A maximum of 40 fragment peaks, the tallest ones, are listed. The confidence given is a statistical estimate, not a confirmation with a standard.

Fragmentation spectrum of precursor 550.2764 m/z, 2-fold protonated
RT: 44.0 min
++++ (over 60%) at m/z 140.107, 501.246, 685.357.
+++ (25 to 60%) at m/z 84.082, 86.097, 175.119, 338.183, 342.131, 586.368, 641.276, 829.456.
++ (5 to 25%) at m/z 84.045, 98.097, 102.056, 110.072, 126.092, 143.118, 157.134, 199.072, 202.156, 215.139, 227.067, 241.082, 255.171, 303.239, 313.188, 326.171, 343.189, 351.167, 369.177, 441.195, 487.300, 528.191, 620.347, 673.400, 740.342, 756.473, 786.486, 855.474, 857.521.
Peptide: EDGLK[+56.0262]YYR, fairly high, 90%
Modifications: propionylation on K5
Molecular formula: C50H74N12O16
Calculated mass: 1098.5346 Da
Mass error: +3.3 ppm
Explained intensity: 31%
Protein: Pyruvate dehydrogenase E1 component subunit alpha, somatic form, mitochondrial (PDHA1, P08559)
Residues: 59-66
Taxon: Homo sapiens
Peaks accounted for:
y3+ 501.246
immonium L/I 86.097
y1+ 175.119
y2+ 338.183
y6+ 855.474
a1+ 102.056
b2-H2O+ 227.067
y4++ 343.189
immonium E-H2O 84.045

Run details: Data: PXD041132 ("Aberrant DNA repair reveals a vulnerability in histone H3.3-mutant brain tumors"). The sample material stems from Homo sapiens. Recorded for this sample: strain: U2OS; material: cells (histone gel bands from total extract). Peptides were produced with trypsin as the protease. Fragmentation: HCD; instrument: Q Exactive HF.